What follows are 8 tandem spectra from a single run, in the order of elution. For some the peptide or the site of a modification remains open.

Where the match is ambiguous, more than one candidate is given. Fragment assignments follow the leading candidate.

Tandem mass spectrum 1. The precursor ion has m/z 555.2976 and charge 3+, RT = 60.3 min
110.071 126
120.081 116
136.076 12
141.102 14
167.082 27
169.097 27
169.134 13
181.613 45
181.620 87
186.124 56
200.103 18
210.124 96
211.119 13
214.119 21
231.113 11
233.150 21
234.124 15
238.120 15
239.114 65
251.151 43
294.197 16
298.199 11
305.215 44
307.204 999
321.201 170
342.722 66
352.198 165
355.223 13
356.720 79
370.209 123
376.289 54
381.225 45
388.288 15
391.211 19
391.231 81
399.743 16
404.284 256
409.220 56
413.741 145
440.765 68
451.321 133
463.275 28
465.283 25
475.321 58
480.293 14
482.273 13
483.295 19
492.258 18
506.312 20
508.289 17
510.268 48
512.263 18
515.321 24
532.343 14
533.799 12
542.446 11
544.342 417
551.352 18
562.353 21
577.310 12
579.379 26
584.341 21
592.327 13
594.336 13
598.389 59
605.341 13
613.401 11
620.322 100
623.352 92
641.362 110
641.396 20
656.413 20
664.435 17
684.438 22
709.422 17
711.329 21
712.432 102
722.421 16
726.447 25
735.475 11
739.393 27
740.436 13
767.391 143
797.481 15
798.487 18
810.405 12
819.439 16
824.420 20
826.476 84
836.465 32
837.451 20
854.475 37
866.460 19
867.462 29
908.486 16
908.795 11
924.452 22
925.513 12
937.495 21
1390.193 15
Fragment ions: 110.071 [imm(H)]; 233.150 [y2]; 305.215 [cleaved tag]; 352.198 [y3-H2O]; 370.209 [y3]; 376.289 [a1]; 404.284 [b1]; 409.220 [int. GTLH]; 465.283 [y4-H2O]; 475.321 [b2]; 483.295 [y4]; 544.342 [b3-H3PO4]; 584.341 [y5]; 623.352 [y6-H2O]; 641.362 [y6]; 641.396 [b4-H3PO4]; 712.432 [b5-H3PO4]; 722.421 [y7-H2O]; 740.436 [y7]; 810.405 [b5]; 826.476 [b6-H3PO4]; 836.465 [y8-H2O]; 837.451 [y8-NH3]; 854.475 [y8]; 908.486 [y9-NH3]; 924.452 [b6]; 925.513 [y9]
Hits:
  (tmtpro)-VAS(ph)PANVGTLHTL, almost certain, 99%
Formula: C64[13C]7H120N17[15N]2O24P; Mass error: +2.6 ppm; Cleavages seen: 10 of 12; Protein: Guanine nucleotide exchange protein SMCR8 (Smcr8, Q3UMB5)

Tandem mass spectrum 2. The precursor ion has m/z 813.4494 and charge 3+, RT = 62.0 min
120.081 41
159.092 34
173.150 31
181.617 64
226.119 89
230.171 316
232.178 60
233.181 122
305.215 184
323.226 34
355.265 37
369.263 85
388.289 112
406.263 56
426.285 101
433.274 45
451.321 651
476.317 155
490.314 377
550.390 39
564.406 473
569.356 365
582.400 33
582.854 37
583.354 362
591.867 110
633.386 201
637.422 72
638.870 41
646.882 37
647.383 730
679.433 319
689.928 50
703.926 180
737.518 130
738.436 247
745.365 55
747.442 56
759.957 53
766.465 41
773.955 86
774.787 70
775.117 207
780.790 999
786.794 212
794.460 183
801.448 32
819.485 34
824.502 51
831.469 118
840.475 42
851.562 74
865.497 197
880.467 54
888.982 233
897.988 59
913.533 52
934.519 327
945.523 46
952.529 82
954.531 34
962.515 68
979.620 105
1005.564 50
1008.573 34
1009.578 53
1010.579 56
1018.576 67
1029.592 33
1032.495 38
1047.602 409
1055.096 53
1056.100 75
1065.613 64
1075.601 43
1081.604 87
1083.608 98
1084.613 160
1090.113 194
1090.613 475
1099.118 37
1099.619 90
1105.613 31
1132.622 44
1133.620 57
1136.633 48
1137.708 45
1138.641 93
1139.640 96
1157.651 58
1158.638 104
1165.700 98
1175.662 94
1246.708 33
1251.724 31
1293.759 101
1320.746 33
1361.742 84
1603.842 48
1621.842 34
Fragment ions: 159.092 [imm(W)]; 305.215 [cleaved tag]; 369.263 [b1++]; 426.285 [b2++]; 451.321 [y1]; 490.314 [b3++]; 564.406 [y2]; 583.354 [b4++]; 638.870 [b5-NH3++]; 647.383 [b5++]; 679.433 [y3]; 703.926 [b6++]; 737.518 [b1]; 738.436 [b7-H3PO4++]; 773.955 [b8-H3PO4++]; 780.790 [precursor-H3PO4+++]; 794.460 [y4]; 831.469 [b9-H3PO4++]; 851.562 [b2]; 865.497 [y5]; 888.982 [b10-H3PO4++]; 934.519 [y6-H3PO4]; 945.523 [b11-H3PO4++]; 979.620 [b3]; 1032.495 [y6]; 1047.602 [y7-H3PO4]; 1137.708 [a4]; 1165.700 [b4]; 1175.662 [y8-H3PO4]; 1293.759 [b5]; 1361.742 [y9-H3PO4]; 1603.842 [y11-H3PO4]
Hits:
  (tmtpro)-K(tmtpro)NQWQLS(ph)ADDLK(tmtpro), almost certain, 99%
Formula: C87[13C]21H176N21[15N]6O33P; Mass error: +3.1 ppm; Cleavages seen: 11 of 11; Protein: 2',3'-cyclic-nucleotide 3'-phosphodiesterase (Cnp, P16330)

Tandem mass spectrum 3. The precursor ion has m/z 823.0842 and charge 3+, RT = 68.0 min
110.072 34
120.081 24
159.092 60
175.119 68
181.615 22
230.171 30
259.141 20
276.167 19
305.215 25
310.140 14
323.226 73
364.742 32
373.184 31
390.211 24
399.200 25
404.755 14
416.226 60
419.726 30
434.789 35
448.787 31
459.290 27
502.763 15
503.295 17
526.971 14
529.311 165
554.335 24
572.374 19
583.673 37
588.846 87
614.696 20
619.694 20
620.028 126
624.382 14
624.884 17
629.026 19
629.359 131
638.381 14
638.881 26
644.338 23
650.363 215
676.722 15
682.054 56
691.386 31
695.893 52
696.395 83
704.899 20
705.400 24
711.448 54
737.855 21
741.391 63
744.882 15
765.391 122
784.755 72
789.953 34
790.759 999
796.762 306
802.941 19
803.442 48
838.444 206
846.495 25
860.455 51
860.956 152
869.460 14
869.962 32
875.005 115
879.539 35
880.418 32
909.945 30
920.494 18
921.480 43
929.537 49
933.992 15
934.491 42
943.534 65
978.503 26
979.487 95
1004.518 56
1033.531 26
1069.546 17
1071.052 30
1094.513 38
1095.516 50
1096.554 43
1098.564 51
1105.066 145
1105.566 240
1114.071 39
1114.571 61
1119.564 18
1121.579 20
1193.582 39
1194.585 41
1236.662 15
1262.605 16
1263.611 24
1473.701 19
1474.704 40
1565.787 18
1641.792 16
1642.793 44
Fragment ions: 120.081 [imm(F)]; 175.119 [y1]; 259.141 [y2-NH3]; 276.167 [y2]; 305.215 [cleaved tag]; 364.742 [b4++]; 373.184 [y3-NH3]; 390.211 [y3]; 404.755 [b5-NH3++]; 448.787 [b6++]; 459.290 [b2]; 503.295 [y4]; 554.335 [b8++]; 572.374 [b3]; 588.846 [b9-H3PO4++]; 638.381 [b10-H3PO4++]; 650.363 [y5]; 695.893 [b11-H3PO4++]; 696.395 [b11-H3PO4++ M+1]; 711.448 [b4-NH3]; 744.882 [b11++]; 765.391 [y6]; 802.941 [b13-H3PO4++]; 860.455 [b14-H3PO4++]; 879.539 [b6-NH3]; 880.418 [y7]; 933.992 [b15-H3PO4++]; 979.487 [y8]; 1094.513 [y9]; 1095.516 [y9 M+1]; 1193.582 [y10]; 1194.585 [y10 M+1]; 1262.605 [y11-H3PO4]; 1263.611 [y11-H3PO4 M+1]; 1473.701 [y13-H3PO4]; 1641.792 [y15-H3PO4]
Hits:
  (tmtpro)-PGLRPAPNS(ph)VDVDDFINTR, almost certain, 99%
Formula: C98[13C]7H169N28[15N]2O36P; Mass error: +3.2 ppm; Cleavages seen: 15 of 18; Protein: Cadherin-11 (Cdh11, P55288)

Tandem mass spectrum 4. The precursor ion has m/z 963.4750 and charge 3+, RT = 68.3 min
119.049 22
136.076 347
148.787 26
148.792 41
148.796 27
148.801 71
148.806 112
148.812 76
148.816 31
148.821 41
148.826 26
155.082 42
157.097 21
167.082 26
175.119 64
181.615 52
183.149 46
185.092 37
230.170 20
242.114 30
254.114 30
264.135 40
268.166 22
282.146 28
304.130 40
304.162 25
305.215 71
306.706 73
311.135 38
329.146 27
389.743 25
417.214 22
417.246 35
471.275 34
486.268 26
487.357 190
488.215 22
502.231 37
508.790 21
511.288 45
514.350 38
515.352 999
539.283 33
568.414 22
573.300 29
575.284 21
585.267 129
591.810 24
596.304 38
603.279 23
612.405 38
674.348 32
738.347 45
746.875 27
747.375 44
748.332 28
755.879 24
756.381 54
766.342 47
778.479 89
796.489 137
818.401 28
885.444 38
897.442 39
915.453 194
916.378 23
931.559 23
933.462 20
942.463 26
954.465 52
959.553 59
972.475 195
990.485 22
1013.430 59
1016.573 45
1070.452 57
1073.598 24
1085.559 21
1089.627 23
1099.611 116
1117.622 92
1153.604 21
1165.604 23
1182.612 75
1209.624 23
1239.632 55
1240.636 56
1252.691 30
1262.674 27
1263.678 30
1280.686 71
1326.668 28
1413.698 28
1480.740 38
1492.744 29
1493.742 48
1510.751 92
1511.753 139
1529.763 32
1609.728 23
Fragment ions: 136.076 [imm(Y)]; 155.082 [int. GP]; 157.097 [int. PS-CO]; 167.082 [int. PS-H2O]; 175.119 [y1]; 185.092 [int. PS]; 242.114 [int. SGP]; 264.135 [int. PPS-H2O]; 268.166 [int. GPL]; 282.146 [int. PPS]; 304.162 [y2]; 305.215 [cleaved tag]; 329.146 [int. PSSG]; 417.246 [y3]; 486.268 [y4-H3PO4]; 487.357 [a2]; 502.231 [int. PPSYG]; 515.352 [b2]; 539.283 [int. PSSGPL]; 573.300 [y5-H3PO4]; 591.810 [y12-H3PO4++]; 603.279 [int. PPSYGT]; 612.405 [b3]; 674.348 [y6-H3PO4]; 755.879 [y16-H3PO4++]; 778.479 [b5-H2O]; 796.489 [b5]; 818.401 [y8-H3PO4]; 915.453 [y9-H3PO4]; 916.378 [y8]; 931.559 [a6]; 959.553 [b6]; 972.475 [y10-H3PO4]; 1013.430 [y9]; 1016.573 [b7]; 1070.452 [y10]; 1085.559 [y11-H3PO4]; 1089.627 [a8]; 1099.611 [b8-H2O]; 1117.622 [b8]; 1182.612 [y12-H3PO4]; 1239.632 [y13-H3PO4]; 1240.636 [y13-H3PO4 M+1]; 1252.691 [a9]; 1262.674 [b9-H2O]; 1263.678 [b9-H2O M+1]; 1280.686 [b9]; 1326.668 [y14-H3PO4]; 1413.698 [y15-H3PO4]; 1510.751 [y16-H3PO4]; 1511.753 [y16-H3PO4 M+1]
Hits:
  (tmtpro)-PLPPSYGTYPSSGPLGPGSTSS(ph)LER, more likely than not, 75%
  (tmtpro)-PLPPSYGTYPSSGPLGPGSTS(ph)SLER, less likely, 15%
Protein: Apoptosis-stimulating of p53 protein 1 (Ppp1r13b, Q62415)

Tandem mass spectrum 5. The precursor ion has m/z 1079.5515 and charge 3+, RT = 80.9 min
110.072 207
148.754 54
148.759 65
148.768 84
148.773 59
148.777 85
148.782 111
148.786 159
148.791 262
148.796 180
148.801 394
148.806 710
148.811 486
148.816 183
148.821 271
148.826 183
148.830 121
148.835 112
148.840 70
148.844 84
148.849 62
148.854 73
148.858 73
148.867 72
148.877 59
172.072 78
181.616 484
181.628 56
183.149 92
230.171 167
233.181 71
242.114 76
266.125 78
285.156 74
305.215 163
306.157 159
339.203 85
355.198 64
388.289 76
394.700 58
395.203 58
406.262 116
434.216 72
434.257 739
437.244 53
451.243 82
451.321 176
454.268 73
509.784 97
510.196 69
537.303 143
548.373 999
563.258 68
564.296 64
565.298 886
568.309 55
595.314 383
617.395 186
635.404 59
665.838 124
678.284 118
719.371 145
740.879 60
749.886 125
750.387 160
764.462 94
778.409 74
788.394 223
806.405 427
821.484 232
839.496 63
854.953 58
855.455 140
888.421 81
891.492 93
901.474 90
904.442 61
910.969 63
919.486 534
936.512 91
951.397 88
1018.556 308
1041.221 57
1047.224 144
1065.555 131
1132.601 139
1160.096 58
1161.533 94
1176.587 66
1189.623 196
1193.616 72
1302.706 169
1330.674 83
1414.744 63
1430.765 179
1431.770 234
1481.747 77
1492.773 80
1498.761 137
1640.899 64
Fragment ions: 110.072 [imm(H)]; 172.072 [int. NG]; 242.114 [int. PGS]; 266.125 [int. HQ]; 285.156 [int. NGL]; 305.215 [cleaved tag]; 306.157 [int. PAH]; 339.203 [int. LQP]; 355.198 [int. PGSL]; 406.262 [a1]; 434.216 [int. PAHQ]; 434.257 [b1]; 451.321 [y1]; 454.268 [int. PGSLV]; 510.196 [int. HQEN(deam)]; 537.303 [a2]; 548.373 [y2]; 563.258 [int. PAHQE]; 565.298 [b2]; 568.309 [int. PGSLVN]; 617.395 [y3-H3PO4]; 665.838 [y9-H3PO4++]; 678.284 [int. PAHQEN(deam)]; 719.371 [b4]; 749.886 [y11-H3PO4++]; 750.387 [y11-H3PO4++ M+1]; 764.462 [y4-H3PO4]; 778.409 [a5]; 788.394 [b5-H2O]; 806.405 [b5]; 821.484 [y5-H3PO4]; 854.953 [y13-H3PO4++]; 891.492 [a6]; 901.474 [b6-H2O]; 919.486 [b6]; 936.512 [y6-H3PO4]; 1018.556 [b7]; 1065.555 [y7-H3PO4]; 1132.601 [b8]; 1189.623 [b9]; 1193.616 [y8-H3PO4]; 1302.706 [b10]; 1330.674 [y9-H3PO4]; 1430.765 [b11]; 1431.770 [b11 M+1]; 1498.761 [y11-H3PO4]; 1640.899 [b13]
Hits:
  (tmtpro)-EMPGSLVNGLQPLPAHQEN(deam)GFS(ph)PK(tmtpro), highly likely, 90%
Formula: C128[13C]14H225N32[15N]4O45PS; Mass error: +2.9 ppm; Cleavages seen: 13 of 23; Protein: MAP7 domain-containing protein 1 (Map7d1, A2AJI0)

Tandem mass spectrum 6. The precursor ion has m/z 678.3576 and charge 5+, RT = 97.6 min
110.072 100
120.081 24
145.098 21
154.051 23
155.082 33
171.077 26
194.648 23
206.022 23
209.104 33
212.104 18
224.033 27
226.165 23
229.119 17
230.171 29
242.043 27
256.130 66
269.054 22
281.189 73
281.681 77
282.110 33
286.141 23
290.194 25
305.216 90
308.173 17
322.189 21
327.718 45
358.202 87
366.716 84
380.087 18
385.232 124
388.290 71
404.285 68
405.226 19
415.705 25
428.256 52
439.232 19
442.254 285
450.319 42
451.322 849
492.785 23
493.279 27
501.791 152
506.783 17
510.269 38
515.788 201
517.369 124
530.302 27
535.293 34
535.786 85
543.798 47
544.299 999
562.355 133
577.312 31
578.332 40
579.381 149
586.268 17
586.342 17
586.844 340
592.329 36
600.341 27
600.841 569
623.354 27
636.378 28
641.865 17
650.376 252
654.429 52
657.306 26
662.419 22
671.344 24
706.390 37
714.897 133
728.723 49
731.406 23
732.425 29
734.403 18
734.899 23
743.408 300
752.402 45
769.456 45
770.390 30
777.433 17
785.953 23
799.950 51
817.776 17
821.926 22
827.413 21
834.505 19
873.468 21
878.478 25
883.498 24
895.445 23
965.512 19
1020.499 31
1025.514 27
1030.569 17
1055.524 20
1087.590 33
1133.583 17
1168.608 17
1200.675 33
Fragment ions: -
Hits: unknown

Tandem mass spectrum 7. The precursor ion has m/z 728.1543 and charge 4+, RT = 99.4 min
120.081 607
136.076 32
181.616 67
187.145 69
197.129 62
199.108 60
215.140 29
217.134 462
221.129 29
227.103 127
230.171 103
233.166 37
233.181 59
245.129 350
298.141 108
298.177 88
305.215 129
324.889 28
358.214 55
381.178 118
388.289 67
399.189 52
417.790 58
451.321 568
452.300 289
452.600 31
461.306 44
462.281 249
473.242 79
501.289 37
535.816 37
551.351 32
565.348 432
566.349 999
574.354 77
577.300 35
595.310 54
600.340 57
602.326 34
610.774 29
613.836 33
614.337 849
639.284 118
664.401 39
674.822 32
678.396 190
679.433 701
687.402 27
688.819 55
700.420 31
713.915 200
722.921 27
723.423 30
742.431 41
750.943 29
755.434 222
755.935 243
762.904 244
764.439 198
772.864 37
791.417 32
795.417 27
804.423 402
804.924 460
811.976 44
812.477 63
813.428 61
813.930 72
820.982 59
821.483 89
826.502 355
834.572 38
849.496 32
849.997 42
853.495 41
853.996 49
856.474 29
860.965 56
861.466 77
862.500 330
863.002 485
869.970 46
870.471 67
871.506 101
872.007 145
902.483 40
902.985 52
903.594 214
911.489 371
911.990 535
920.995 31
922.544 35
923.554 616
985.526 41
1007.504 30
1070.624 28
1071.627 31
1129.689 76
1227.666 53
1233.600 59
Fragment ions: 120.081 [imm(F)]; 187.145 [int. TL-CO]; 197.129 [int. TL-H2O]; 199.108 [int. PE-CO]; 215.140 [int. TL]; 217.134 [int. FP-CO]; 227.103 [int. PE]; 245.129 [int. FP]; 298.141 [int. PEA]; 305.215 [cleaved tag]; 358.214 [int. PFL]; 399.189 [int. PEAT]; 417.790 [b2++]; 451.321 [y1]; 452.300 [b3-H3PO4++]; 462.281 [y5++]; 473.242 [int. PFLD]; 501.289 [b3++]; 535.816 [y6++]; 565.348 [b5-H3PO4++]; 566.349 [y2]; 614.337 [b5++]; 678.396 [b7-H3PO4++]; 679.433 [y3]; 713.915 [b8-H3PO4++]; 762.904 [b8++]; 764.439 [b9-H3PO4++]; 804.423 [b9-H2O++]; 804.924 [b9-H2O++ M+1]; 813.428 [b9++]; 813.930 [b9++ M+1]; 820.982 [b10-H3PO4++]; 821.483 [b10-H3PO4++ M+1]; 826.502 [y4]; 834.572 [b2]; 860.965 [b10-H2O++]; 861.466 [b10-H2O++ M+1]; 869.970 [b10++]; 870.471 [b10++ M+1]; 871.506 [b11-H3PO4++]; 872.007 [b11-H3PO4++ M+1]; 903.594 [b3-H3PO4]; 911.489 [b11-H2O++]; 911.990 [b11-H2O++ M+1]; 923.554 [y5]; 1070.624 [y6]; 1071.627 [y6 M+1]; 1129.689 [b5-H3PO4]; 1227.666 [b5]
Hits:
  (tmtpro)-PK(tmtpro)S(ph)PEPEATLTFPFLDK(tmtpro), almost certain, 99%
Formula: C114[13C]21H213N22[15N]6O39P; Mass error: +2.5 ppm; Cleavages seen: 12 of 16; Protein: LIM and calponin homology domains-containing protein 1 (Limch1, Q3UH68)

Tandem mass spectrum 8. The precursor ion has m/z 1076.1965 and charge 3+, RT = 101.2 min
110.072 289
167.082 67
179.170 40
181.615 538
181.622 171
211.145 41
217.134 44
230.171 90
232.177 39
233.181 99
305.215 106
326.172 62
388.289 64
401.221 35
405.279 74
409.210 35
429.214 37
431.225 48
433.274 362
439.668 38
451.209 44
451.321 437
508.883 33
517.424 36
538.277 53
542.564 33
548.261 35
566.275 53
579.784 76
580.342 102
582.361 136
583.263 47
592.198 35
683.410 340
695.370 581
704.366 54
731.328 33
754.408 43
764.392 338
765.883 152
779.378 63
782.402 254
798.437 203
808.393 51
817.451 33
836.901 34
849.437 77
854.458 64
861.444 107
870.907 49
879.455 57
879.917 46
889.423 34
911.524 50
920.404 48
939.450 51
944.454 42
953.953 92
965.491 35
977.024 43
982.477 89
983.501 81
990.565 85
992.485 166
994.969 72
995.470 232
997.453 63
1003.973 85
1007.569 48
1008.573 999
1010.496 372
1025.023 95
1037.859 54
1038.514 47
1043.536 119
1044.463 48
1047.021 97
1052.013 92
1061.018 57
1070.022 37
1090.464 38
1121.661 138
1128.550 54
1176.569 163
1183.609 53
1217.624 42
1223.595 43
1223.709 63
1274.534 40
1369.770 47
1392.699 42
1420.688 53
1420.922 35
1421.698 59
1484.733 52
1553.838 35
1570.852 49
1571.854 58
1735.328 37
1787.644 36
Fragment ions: 110.072 [imm(H)]; 211.145 [int. LP]; 305.215 [cleaved tag]; 326.172 [int. PLD]; 405.279 [a1]; 433.274 [b1]; 451.321 [y1]; 580.342 [b2]; 582.361 [y2]; 583.263 [int. PFHGGS]; 683.410 [y3]; 695.370 [b3]; 754.408 [a4]; 764.392 [b4-H2O]; 779.378 [b11-H3PO4++]; 782.402 [b4]; 798.437 [y4]; 854.458 [y13++]; 861.444 [b5-H2O]; 879.455 [b5]; 879.917 [b14-H3PO4++]; 911.524 [y5]; 990.565 [y6-H2O]; 992.485 [b6-H2O]; 1003.973 [b16-H3PO4++]; 1008.573 [y6]; 1010.496 [b6]; 1121.661 [y7]; 1176.569 [b8-H3PO4]; 1369.770 [y9]; 1420.688 [b10-H3PO4]; 1421.698 [b10-H3PO4 M+1]; 1570.852 [y12]; 1571.854 [y12 M+1]
Hits:
  (tmtpro)-QFDSPMPS(ph)PFHGGSFTLPLDTMK(tmtpro) picked at isotope +1, almost certain, 99%
Formula: C131[13C]14H220N29[15N]4O43PS2; Cleavages seen: 16 of 22; Protein: Microtubule-associated protein 2 (Map2, P20357)

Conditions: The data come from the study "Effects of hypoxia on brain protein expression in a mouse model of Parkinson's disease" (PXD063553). Organism(s): Mus musculus. The study tests whether chronic continuous hypoxia (11% oxygen) prevents neurodegeneration in a mouse Parkinson's disease model made by intrastriatal injection of alpha-synuclein preformed fibrils, with alpha-synuclein monomer as the control. Substantia nigra proteomes and phosphoproteomes from four groups (monomer or fibril injection, each under normoxia or hypoxia) were quantified by TMTpro multiplexing. Substantia nigra lysed in urea/SDS EPPS buffer, reduced, alkylated, SP3 cleanup, Lys-C/trypsin digestion, TMTpro labelling and pooling; Fe-NTA phosphopeptide enrichment, flow-through for total proteome with basic reversed-phase fractionation; Orbitrap Fusion Lumos/Eclipse LC-MS/MS. Experimental condition: strain: C57BL/6J; material: substantia nigra; extract: phosphopeptide enrichment (Fe-NTA); method: TMTpro multiplex, Orbitrap LC-MS/MS; mixed conditions: alpha-synuclein monomer or preformed fibril injection, normoxia (21% oxygen) or hypoxia (11% oxygen). Protein cleavage by trypsin. Spectra were acquired by HCD fragmentation.